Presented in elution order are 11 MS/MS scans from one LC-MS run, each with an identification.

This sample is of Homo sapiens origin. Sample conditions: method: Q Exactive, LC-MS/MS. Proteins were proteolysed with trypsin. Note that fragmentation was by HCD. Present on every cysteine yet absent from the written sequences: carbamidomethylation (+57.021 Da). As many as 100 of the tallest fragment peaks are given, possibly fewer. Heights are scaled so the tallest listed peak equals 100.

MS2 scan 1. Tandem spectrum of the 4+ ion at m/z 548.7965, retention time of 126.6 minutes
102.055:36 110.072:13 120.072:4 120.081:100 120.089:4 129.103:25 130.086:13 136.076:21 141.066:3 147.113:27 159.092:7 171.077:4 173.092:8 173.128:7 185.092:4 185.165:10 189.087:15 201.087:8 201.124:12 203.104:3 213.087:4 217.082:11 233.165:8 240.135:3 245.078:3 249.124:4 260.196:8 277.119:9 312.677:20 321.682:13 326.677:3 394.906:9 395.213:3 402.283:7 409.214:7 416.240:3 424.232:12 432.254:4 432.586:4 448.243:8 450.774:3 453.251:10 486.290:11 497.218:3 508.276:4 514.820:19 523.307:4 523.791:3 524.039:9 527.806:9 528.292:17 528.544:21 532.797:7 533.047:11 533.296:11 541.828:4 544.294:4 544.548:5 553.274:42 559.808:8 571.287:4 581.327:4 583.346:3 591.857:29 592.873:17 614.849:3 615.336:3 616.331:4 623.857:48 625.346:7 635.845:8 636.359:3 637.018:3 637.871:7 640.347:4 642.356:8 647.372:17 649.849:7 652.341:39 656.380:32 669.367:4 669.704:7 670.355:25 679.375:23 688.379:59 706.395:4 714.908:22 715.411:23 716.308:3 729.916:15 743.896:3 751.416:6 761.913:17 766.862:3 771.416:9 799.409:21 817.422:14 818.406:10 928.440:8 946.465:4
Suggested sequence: EGVREVFEM[+15.9949]ATRAGLQVRK [high, 99%]
Assigned peaks: [(102.055, "a1"), (120.081, "immonium F"), (129.103, "y1-H2O"), (130.086, "y1-NH3"), (147.113, "y1"), (173.092, "int. AT"), (249.124, "int. FE-CO"), (277.119, "int. FE"), (326.677, "b6-H2O 2+"), (402.283, "y3"), (409.214, "b7 2+"), (416.240, "y11 3+"), (424.232, "b4-H2O"), (508.276, "y13 3+"), (514.820, "y9 2+"), (532.797, "precursor-CH4SO 4+"), (533.047, "precursor-CH4SO 4+ isotope"), (533.296, "precursor-CH4SO 4+ 2nd isotope"), (541.828, "y10-NH3 2+"), (544.294, "precursor-H2O 4+"), (544.548, "precursor-H2O 4+ isotope"), (553.274, "b5-H2O"), (571.287, "b5"), (591.857, "y11-CH4SO 2+"), (614.849, "y11-H2O 2+"), (623.857, "y11 2+"), (642.356, "a6"), (652.341, "b6-H2O"), (656.380, "y12-CH4SO 2+"), (669.367, "y17 3+"), (669.704, "y17 3+ isotope"), (670.355, "b6"), (679.375, "y12-H2O 2+"), (688.379, "y12 2+"), (729.916, "y13-CH4SO 2+"), (761.913, "y13 2+"), (766.862, "b14-NH3 2+"), (799.409, "b7-H2O"), (817.422, "b7"), (946.465, "b8")]

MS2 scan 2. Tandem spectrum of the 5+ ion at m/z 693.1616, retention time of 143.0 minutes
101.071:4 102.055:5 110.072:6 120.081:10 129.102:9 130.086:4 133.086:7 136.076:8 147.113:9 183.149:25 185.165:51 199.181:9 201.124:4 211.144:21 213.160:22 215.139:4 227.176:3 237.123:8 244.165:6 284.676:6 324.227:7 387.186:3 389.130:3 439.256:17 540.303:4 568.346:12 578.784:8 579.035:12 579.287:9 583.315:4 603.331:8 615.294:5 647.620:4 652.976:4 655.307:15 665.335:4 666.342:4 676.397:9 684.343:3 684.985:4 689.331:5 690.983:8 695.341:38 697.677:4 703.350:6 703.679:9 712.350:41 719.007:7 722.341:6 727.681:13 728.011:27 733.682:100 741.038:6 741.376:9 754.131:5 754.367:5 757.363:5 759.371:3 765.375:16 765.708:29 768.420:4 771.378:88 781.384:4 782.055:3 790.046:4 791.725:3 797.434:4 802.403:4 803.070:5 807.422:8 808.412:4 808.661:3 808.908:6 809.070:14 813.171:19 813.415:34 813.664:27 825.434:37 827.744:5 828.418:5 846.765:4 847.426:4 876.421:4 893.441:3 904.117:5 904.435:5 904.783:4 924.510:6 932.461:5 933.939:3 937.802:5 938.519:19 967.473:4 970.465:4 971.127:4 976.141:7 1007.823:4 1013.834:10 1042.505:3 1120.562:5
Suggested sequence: LVPLLDTGDIIIDGGNSEYRDTTRRCRDLK [fairly high, 90%]
Assigned peaks: [(102.055, "immonium E"), (129.102, "y1-H2O"), (130.086, "y1-NH3"), (136.076, "immonium Y"), (147.113, "y1"), (185.165, "a2"), (213.160, "b2"), (324.227, "int. PLL"), (387.186, "int. LDTG"), (389.130, "int. DTGD"), (439.256, "int. PLLD"), (540.303, "int. PLLDT"), (603.331, "y9 2+"), (695.341, "y17 3+"), (733.682, "y18 3+"), (771.378, "y19 3+"), (809.070, "y20 3+"), (846.765, "y21 3+"), (904.117, "y23 3+"), (924.510, "b9"), (937.802, "y24 3+"), (976.141, "y25 3+"), (1013.834, "y26 3+"), (1042.505, "y17 2+"), (1120.562, "b21-NH3 2+")]

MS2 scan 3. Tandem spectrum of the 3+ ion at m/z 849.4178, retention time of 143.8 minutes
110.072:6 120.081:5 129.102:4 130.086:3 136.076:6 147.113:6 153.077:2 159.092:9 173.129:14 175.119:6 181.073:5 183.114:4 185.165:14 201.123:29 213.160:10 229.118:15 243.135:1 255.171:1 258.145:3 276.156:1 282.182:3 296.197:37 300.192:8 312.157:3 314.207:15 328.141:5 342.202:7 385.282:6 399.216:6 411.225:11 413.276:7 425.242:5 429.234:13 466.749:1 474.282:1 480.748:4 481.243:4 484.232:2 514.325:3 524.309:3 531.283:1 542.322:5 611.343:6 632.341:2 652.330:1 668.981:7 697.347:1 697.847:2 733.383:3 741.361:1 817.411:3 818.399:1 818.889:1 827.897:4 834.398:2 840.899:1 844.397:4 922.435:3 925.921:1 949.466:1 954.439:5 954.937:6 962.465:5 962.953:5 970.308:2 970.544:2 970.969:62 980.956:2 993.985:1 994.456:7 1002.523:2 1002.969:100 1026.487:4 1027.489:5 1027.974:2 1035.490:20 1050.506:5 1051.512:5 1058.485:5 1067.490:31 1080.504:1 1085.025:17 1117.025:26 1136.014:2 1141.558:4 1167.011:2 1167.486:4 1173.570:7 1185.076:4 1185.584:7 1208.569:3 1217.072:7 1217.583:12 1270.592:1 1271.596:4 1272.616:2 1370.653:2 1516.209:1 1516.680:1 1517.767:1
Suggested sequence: ISIVEPGYFRTGMTNM[+15.9949]TQSLER [fairly high, 95%]
Assigned peaks: [(120.081, "immonium F"), (136.076, "immonium Y"), (173.129, "a2"), (175.119, "y1"), (183.114, "b2-H2O"), (185.165, "int. IV-CO"), (201.123, "b2"), (213.160, "int. IV"), (229.118, "int. VE"), (243.135, "int. LE"), (282.182, "int. SIV-H2O"), (296.197, "b3-H2O"), (300.192, "int. SIV"), (314.207, "b3"), (342.202, "int. IVE"), (385.282, "a4"), (413.276, "b4"), (429.234, "int. SIVE"), (514.325, "a5"), (524.309, "b5-H2O"), (542.322, "b5"), (632.341, "y5"), (652.330, "b12-NH3 2+"), (733.383, "y6"), (844.397, "y14 2+"), (922.435, "y16-CH4SO 2+"), (925.921, "y15 2+"), (954.439, "y16 2+"), (954.937, "y16 2+ isotope"), (970.969, "y17-CH4SO 2+"), (994.456, "y8"), (1002.969, "y17 2+"), (1035.490, "y18-CH4SO 2+"), (1058.485, "y18-H2O 2+"), (1067.490, "y18 2+"), (1085.025, "y19-CH4SO 2+"), (1117.025, "y19 2+"), (1141.558, "y20-CH4SO 2+"), (1173.570, "y20 2+"), (1185.076, "y21-CH4SO 2+"), (1185.584, "y21-CH4SO 2+ isotope"), (1208.569, "y21-NH3 2+"), (1217.072, "y21 2+"), (1217.583, "y21 2+ isotope")]

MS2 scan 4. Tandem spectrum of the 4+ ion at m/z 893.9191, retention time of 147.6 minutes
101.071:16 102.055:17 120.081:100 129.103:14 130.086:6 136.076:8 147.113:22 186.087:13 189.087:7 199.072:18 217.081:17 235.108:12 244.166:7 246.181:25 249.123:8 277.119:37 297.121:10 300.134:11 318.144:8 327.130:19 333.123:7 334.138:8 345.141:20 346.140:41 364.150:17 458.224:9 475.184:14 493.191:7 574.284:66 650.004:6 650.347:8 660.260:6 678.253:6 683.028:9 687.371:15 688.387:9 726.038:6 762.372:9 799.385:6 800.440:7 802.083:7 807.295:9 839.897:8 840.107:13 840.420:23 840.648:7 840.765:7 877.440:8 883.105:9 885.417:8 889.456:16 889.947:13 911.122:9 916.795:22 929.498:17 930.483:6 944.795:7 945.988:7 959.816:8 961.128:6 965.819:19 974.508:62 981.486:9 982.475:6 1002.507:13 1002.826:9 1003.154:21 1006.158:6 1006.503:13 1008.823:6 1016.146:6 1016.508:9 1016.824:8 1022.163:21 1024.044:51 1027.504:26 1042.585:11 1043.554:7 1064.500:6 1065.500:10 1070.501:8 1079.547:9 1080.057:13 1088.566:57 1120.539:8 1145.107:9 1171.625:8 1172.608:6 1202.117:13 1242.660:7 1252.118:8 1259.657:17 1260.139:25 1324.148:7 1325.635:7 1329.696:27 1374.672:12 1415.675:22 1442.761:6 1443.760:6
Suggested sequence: ESFEGQM[+15.9949]TEDNIEVGICNEAGFRRLTPTEVK [high, 99%]
Assigned peaks: [(101.071, "immonium Q"), (102.055, "a1"), (120.081, "immonium F"), (129.103, "y1-H2O"), (130.086, "y1-NH3"), (147.113, "y1"), (186.087, "int. GQ"), (189.087, "a2"), (199.072, "b2-H2O"), (217.081, "b2"), (235.108, "int. SF"), (246.181, "y2"), (249.123, "int. FE-CO"), (277.119, "int. FE"), (333.123, "int. GQM[+15.9949]"), (334.138, "int. FEG"), (346.140, "b3-H2O"), (364.150, "b3"), (475.184, "b4-H2O"), (493.191, "b4"), (650.004, "y17 3+"), (660.260, "b6-H2O"), (683.028, "y18 3+"), (726.038, "y19 3+"), (800.440, "y14-H2O 2+"), (807.295, "b7-H2O"), (839.897, "y29 4+"), (840.107, "y22 3+"), (883.105, "y23 3+"), (889.456, "y15 2+"), (916.795, "y24 3+"), (945.988, "y16 2+"), (965.819, "y25 3+"), (974.508, "y17 2+"), (1024.044, "y18 2+"), (1027.504, "y27 3+"), (1070.501, "y28 3+"), (1079.547, "y19-H2O 2+"), (1080.057, "y19-NH3 2+"), (1088.566, "y19 2+"), (1145.107, "y20 2+"), (1202.117, "y21 2+"), (1259.657, "y22 2+"), (1324.148, "y23 2+"), (1374.672, "y24 2+")]

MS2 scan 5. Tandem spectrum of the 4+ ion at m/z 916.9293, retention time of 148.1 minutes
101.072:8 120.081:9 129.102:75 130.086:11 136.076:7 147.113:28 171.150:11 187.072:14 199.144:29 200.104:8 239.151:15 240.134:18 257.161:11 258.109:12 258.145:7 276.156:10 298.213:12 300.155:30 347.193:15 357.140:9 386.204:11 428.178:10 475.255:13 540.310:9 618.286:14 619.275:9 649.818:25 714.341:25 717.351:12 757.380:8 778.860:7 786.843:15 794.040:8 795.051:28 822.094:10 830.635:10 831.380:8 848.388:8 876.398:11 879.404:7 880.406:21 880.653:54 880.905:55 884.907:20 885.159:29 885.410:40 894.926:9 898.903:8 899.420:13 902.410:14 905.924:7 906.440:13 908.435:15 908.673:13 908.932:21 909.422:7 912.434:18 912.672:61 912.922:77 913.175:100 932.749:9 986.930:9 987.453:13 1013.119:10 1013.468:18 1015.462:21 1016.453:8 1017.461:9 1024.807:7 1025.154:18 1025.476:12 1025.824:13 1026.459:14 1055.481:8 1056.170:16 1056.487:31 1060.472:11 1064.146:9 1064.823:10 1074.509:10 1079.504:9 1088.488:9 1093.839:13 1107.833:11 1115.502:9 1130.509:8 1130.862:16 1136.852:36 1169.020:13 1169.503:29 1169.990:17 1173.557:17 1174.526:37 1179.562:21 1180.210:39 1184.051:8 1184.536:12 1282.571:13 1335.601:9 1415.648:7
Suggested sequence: KQELEEICHDLEARVEEEEERCQHLQAEK [high, 99%]
Assigned peaks: [(101.072, "immonium Q"), (120.081, "b2-H2O 2+"), (129.102, "y1-H2O"), (130.086, "y1-NH3"), (147.113, "y1"), (239.151, "b2-H2O"), (240.134, "b2-NH3"), (257.161, "b2"), (258.145, "y2-H2O"), (276.156, "y2"), (347.193, "y3"), (386.204, "b3"), (475.255, "y4"), (649.818, "y10 2+"), (714.341, "y11 2+"), (757.380, "b6"), (778.860, "y12 2+"), (795.051, "y19 3+"), (884.907, "y28 4+"), (885.159, "y28 4+ isotope"), (885.410, "y28 4+ 2nd isotope"), (898.903, "y14-H2O 2+"), (912.434, "precursor-H2O 4+"), (912.672, "precursor-NH3 4+"), (912.922, "precursor-NH3 4+ isotope"), (913.175, "precursor-NH3 4+ 2nd isotope"), (1013.119, "y24 3+"), (1026.459, "b24 3+"), (1064.146, "b25 3+"), (1093.839, "y26 3+"), (1130.509, "b27 3+"), (1136.852, "y27 3+"), (1184.051, "b19 2+"), (1282.571, "b10")]

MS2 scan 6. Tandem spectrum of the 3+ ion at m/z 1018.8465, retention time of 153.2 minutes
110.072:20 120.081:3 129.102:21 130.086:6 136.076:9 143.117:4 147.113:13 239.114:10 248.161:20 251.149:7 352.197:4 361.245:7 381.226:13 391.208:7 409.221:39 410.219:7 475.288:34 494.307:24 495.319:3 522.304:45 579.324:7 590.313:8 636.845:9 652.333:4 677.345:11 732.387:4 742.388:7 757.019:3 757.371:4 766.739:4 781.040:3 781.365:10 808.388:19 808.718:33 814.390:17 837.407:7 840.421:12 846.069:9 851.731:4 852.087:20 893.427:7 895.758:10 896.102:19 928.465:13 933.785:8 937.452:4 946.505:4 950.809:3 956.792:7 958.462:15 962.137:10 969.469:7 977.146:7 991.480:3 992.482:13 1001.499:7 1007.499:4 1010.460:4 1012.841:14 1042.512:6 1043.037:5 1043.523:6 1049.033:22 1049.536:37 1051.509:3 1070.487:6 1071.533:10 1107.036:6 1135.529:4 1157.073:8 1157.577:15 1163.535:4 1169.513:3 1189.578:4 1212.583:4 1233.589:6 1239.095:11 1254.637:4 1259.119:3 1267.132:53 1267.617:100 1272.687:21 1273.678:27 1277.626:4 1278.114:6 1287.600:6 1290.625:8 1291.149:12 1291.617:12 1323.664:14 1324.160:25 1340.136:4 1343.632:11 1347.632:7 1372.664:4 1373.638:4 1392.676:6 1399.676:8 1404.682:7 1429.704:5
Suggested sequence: GITHIGYTDLPSRMATQASTLYSN[+0.9840]NITK [high, 98%]
Assigned peaks: [(110.072, "immonium H"), (129.102, "y1-H2O"), (130.086, "y1-NH3"), (136.076, "immonium Y"), (143.117, "a2"), (147.113, "y1"), (248.161, "y2"), (352.197, "int. ITH"), (361.245, "y3"), (381.226, "a4"), (391.208, "b4-H2O"), (409.221, "b4"), (475.288, "y4"), (494.307, "a5"), (522.304, "b5"), (579.324, "b6"), (590.313, "y5"), (677.345, "y6"), (742.388, "b7"), (840.421, "y7"), (928.465, "y25 3+"), (958.462, "b9"), (962.137, "y26 3+"), (992.482, "y18 2+"), (1012.841, "precursor-H2O 3+"), (1042.512, "b20-H2O 2+"), (1049.033, "y19 2+"), (1049.536, "y19 2+ isotope"), (1051.509, "b20 2+"), (1071.533, "b10"), (1157.073, "y21 2+"), (1157.577, "y21 2+ isotope"), (1189.578, "b22 2+"), (1267.132, "y23 2+"), (1290.625, "b24 2+"), (1323.664, "y24 2+"), (1324.160, "y24 2+ isotope"), (1347.632, "b25 2+")]

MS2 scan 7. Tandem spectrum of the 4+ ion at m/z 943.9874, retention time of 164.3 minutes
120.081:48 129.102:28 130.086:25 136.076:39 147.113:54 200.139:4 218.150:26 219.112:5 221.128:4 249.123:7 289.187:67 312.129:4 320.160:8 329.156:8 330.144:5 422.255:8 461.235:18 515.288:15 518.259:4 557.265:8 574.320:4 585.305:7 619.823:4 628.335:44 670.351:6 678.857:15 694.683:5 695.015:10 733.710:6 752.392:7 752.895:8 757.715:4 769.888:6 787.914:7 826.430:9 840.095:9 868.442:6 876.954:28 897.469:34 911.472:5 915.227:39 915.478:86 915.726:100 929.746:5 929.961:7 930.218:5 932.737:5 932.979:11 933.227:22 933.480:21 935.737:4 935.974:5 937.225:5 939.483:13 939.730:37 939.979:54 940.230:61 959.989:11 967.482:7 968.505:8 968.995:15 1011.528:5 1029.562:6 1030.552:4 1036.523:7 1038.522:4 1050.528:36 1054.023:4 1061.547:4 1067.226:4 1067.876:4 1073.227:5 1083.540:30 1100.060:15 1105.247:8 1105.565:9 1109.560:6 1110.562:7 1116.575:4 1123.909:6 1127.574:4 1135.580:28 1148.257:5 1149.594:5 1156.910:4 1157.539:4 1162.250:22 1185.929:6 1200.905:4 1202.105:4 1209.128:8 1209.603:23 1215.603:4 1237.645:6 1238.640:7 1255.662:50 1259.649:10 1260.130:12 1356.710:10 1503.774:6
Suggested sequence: N[+0.9840]GRVEIIANDQGNRITPSYVAFTPEGERLIGDAAK [high, 99%]
Assigned peaks: [(120.081, "immonium F"), (129.102, "y1-H2O"), (130.086, "y1-NH3"), (136.076, "immonium Y"), (147.113, "y1"), (200.139, "y2-H2O"), (218.150, "y2"), (219.112, "int. AF"), (221.128, "int. FT-CO"), (249.123, "int. FT"), (289.187, "y3"), (312.129, "b3-NH3"), (320.160, "int. AFT"), (329.156, "b3"), (422.255, "y8 2+"), (461.235, "y5"), (515.288, "y10 2+"), (518.259, "int. PSYVA"), (557.265, "b5"), (574.320, "y6"), (619.823, "y12-NH3 2+"), (628.335, "y12 2+"), (670.351, "b6"), (678.857, "y13 2+"), (733.710, "b20 3+"), (752.392, "y14 2+"), (752.895, "y14 2+ isotope"), (769.888, "b14 2+"), (787.914, "y15 2+"), (826.430, "b15 2+"), (840.095, "b23 3+"), (868.442, "b16-NH3 2+"), (876.954, "b16 2+"), (897.469, "y25 3+"), (915.227, "y34 4+"), (915.478, "y34 4+ isotope"), (915.726, "y34 4+ 2nd isotope"), (939.483, "precursor-H2O 4+"), (939.730, "precursor-NH3 4+"), (939.979, "precursor-NH3 4+ isotope"), (940.230, "precursor-NH3 4+ 2nd isotope"), (959.989, "b18-H2O 2+"), (968.505, "b9"), (968.995, "b18 2+"), (1029.562, "y10"), (1050.528, "b19 2+"), (1061.547, "y20 2+"), (1083.540, "b10"), (1100.060, "b20 2+"), (1109.560, "y21-NH3 2+"), (1123.909, "b31 3+"), (1135.580, "b21 2+"), (1162.250, "b32 3+"), (1185.929, "b33 3+"), (1209.603, "b34 3+"), (1237.645, "y12-H2O"), (1238.640, "y12-NH3"), (1255.662, "y12"), (1259.649, "b23 2+"), (1356.710, "y13"), (1503.774, "y14")]

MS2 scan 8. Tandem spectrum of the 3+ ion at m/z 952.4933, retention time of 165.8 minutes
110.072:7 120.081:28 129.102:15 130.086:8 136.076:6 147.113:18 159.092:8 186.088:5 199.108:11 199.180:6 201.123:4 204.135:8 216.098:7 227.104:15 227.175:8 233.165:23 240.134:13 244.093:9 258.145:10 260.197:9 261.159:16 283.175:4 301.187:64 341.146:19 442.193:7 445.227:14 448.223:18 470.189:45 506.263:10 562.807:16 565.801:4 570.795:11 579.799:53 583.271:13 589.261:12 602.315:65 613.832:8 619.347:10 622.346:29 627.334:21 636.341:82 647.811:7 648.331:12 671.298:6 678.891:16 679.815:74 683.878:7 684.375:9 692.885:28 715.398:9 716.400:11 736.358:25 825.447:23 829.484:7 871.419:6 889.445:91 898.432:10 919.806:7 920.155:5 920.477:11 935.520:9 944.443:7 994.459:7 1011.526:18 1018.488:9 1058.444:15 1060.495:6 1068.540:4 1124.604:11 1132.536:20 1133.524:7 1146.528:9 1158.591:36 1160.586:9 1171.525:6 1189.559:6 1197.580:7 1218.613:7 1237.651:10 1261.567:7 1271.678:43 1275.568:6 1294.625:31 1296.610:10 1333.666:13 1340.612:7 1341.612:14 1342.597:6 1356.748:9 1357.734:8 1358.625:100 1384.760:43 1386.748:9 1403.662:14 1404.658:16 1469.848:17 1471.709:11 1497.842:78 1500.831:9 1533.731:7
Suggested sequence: FLGSGPRSGLGELILPENEPGSSIM[+15.9949]PGK [high, 99%]
Assigned peaks: [(120.081, "immonium F"), (129.102, "y1-H2O"), (130.086, "y1-NH3"), (147.113, "y1"), (199.108, "int. PE-CO"), (199.180, "int. LI-CO"), (201.123, "int. SI"), (204.135, "y2"), (216.098, "y4-NH3 2+"), (227.104, "int. PE"), (227.175, "int. LI"), (233.165, "a2"), (240.134, "int. LGS-H2O"), (244.093, "int. EN"), (258.145, "int. LGS"), (261.159, "b2"), (283.175, "y3-H2O"), (301.187, "y3"), (341.146, "int. PEN"), (445.227, "y9 2+"), (448.223, "y4"), (470.189, "int. PENE"), (570.795, "b12-H2O 2+"), (579.799, "b12 2+"), (589.261, "int. PGSSIM[+15.9949]"), (627.334, "b13-H2O 2+"), (636.341, "b13 2+"), (671.298, "y13-NH3 2+"), (679.815, "y13 2+"), (683.878, "b14-H2O 2+"), (684.375, "b14-NH3 2+"), (692.885, "b14 2+"), (736.358, "y14 2+"), (825.447, "y9-CH4SO"), (889.445, "y9"), (1018.488, "y10"), (1132.536, "y11"), (1158.591, "b12"), (1197.580, "y12-CH4SO"), (1261.567, "y12"), (1271.678, "b13"), (1294.625, "y13-CH4SO"), (1340.612, "y13-H2O"), (1341.612, "y13-NH3"), (1358.625, "y13"), (1384.760, "b14"), (1469.848, "a15"), (1471.709, "y14"), (1497.842, "b15")]

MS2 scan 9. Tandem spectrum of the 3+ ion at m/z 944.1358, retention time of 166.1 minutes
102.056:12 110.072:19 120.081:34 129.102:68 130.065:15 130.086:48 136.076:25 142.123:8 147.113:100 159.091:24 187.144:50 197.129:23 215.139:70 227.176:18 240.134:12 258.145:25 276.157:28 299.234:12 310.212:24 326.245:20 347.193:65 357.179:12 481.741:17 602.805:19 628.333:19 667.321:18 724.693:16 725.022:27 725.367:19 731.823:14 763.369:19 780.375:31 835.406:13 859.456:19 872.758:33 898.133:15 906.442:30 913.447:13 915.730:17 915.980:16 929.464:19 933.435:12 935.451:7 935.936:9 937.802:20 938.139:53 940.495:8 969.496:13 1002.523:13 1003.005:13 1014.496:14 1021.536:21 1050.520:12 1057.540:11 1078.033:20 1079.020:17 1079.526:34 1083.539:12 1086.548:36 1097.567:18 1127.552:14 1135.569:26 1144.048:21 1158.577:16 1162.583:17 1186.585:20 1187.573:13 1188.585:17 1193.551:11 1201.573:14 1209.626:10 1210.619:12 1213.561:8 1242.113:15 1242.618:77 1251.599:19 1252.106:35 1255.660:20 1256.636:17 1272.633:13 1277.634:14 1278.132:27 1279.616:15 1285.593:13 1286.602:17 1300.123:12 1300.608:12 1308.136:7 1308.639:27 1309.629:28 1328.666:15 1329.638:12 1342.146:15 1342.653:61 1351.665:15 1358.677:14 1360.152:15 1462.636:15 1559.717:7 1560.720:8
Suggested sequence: ITITN[+0.9840]DQNRLTPEEIERMVNDAEK [high, 99%]
Assigned peaks: [(102.056, "immonium E"), (129.102, "y1-H2O"), (130.086, "y1-NH3"), (147.113, "y1"), (187.144, "a2"), (197.129, "b2-H2O"), (215.139, "b2"), (258.145, "y2-H2O"), (276.157, "y2"), (310.212, "b3-H2O"), (347.193, "y3"), (481.741, "y8 2+"), (602.805, "y10 2+"), (667.321, "y11 2+"), (780.375, "y13 2+"), (872.758, "y22 3+"), (906.442, "y23 3+"), (938.139, "precursor-H2O 3+"), (1057.540, "b9"), (1078.033, "y18-NH3 2+"), (1086.548, "y18 2+"), (1144.048, "y19 2+"), (1186.585, "y10-H2O"), (1187.573, "y10-NH3"), (1188.585, "y10-NH3 isotope"), (1201.573, "y20 2+"), (1242.618, "b21 2+"), (1252.106, "y21 2+"), (1278.132, "b22 2+"), (1300.123, "y22-NH3 2+"), (1308.639, "y22 2+"), (1342.653, "b23 2+"), (1559.717, "y13"), (1560.720, "y13 isotope")]

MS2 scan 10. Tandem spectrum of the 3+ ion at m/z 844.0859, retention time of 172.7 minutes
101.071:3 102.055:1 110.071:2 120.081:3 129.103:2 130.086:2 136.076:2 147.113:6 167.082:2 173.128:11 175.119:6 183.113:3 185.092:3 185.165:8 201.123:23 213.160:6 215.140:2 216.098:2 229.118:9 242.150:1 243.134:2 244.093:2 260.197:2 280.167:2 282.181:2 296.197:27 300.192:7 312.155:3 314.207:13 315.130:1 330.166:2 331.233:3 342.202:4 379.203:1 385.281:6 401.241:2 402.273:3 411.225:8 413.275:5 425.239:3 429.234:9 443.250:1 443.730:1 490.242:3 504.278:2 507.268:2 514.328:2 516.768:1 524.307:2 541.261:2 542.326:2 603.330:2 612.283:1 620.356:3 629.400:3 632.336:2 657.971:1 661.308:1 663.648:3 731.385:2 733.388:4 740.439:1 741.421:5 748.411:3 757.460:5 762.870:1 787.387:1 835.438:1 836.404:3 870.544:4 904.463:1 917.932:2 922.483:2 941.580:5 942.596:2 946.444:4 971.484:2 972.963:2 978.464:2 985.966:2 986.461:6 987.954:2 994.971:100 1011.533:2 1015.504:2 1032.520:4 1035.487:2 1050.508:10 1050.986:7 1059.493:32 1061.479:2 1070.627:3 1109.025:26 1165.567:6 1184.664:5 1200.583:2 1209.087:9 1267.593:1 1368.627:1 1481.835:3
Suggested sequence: ISIVEPGYFRTGMTNMTQSLER [high, 99%]
Assigned peaks: [(101.071, "immonium Q"), (102.055, "immonium E"), (120.081, "immonium F"), (136.076, "immonium Y"), (173.128, "a2"), (175.119, "y1"), (183.113, "b2-H2O"), (185.165, "int. IV-CO"), (201.123, "b2"), (213.160, "int. IV"), (215.140, "int. LE-CO"), (216.098, "int. TN"), (229.118, "int. VE"), (243.134, "int. LE"), (282.181, "int. SIV-H2O"), (296.197, "b3-H2O"), (300.192, "int. SIV"), (312.155, "int. SLE-H2O"), (314.207, "b3"), (330.166, "int. SLE"), (342.202, "int. IVE"), (385.281, "a4"), (413.275, "b4"), (429.234, "int. SIVE"), (504.278, "y4"), (524.307, "b5-H2O"), (632.336, "y5"), (733.388, "y6"), (762.870, "y13 2+"), (836.404, "y14 2+"), (917.932, "y15 2+"), (946.444, "y16 2+"), (978.464, "y8"), (985.966, "y17-H2O 2+"), (986.461, "y17-NH3 2+"), (994.971, "y17 2+"), (1050.986, "y18-NH3 2+"), (1059.493, "y18 2+"), (1109.025, "y19 2+"), (1165.567, "y20 2+"), (1209.087, "y21 2+"), (1368.627, "y12")]

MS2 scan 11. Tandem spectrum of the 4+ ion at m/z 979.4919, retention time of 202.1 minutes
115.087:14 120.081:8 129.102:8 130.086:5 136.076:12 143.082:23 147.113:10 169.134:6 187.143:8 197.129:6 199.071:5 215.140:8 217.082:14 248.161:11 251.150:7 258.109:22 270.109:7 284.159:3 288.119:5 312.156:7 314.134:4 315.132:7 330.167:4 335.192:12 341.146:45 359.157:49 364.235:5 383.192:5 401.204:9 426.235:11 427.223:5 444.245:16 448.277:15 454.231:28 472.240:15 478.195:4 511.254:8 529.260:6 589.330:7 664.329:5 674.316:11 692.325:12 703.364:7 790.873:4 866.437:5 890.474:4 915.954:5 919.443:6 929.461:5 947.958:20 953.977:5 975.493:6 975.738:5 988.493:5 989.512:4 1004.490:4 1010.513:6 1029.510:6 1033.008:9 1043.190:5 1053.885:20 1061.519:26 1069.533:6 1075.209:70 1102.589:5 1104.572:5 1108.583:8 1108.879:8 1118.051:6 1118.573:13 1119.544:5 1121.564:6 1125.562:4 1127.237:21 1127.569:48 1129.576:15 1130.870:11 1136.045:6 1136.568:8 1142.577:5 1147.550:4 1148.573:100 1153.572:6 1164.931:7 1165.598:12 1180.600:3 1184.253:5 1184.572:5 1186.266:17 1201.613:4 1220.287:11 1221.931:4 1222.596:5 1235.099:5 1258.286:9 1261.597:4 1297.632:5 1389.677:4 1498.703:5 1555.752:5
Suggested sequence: AADTIGYPVMIRSAYALGGLGSGICPNRETLM[+15.9949]DLSTK [high, 99%]
Assigned peaks: [(115.087, "a2"), (129.102, "y1-H2O"), (130.086, "y1-NH3"), (136.076, "immonium Y"), (143.082, "b2"), (147.113, "y1"), (169.134, "int. PV-CO"), (187.143, "int. TI-CO"), (197.129, "int. PV"), (199.071, "int. DT-H2O"), (215.140, "int. TI"), (217.082, "int. DT"), (248.161, "y2"), (258.109, "b3"), (270.109, "int. ADT-H2O"), (288.119, "int. ADT"), (312.156, "int. DTI-H2O"), (330.167, "int. DTI"), (335.192, "y3"), (341.146, "b4-H2O"), (359.157, "b4"), (401.204, "int. ADTI"), (444.245, "a5"), (448.277, "y4"), (454.231, "b5-H2O"), (472.240, "b5"), (511.254, "b6-H2O"), (529.260, "b6"), (664.329, "a7"), (674.316, "b7-H2O"), (692.325, "b7"), (790.873, "y13 2+"), (915.954, "y17-CH4SO 2+"), (919.443, "y16 2+"), (947.958, "y17 2+"), (989.512, "y9-CH4SO"), (1004.490, "y18 2+"), (1033.008, "y19 2+"), (1061.519, "y20 2+"), (1075.209, "y30 3+"), (1118.051, "y21 2+"), (1129.576, "y31 3+"), (1148.573, "y32 3+"), (1153.572, "y22 2+"), (1186.266, "y33 3+"), (1235.099, "y23 2+"), (1258.286, "y35 3+")]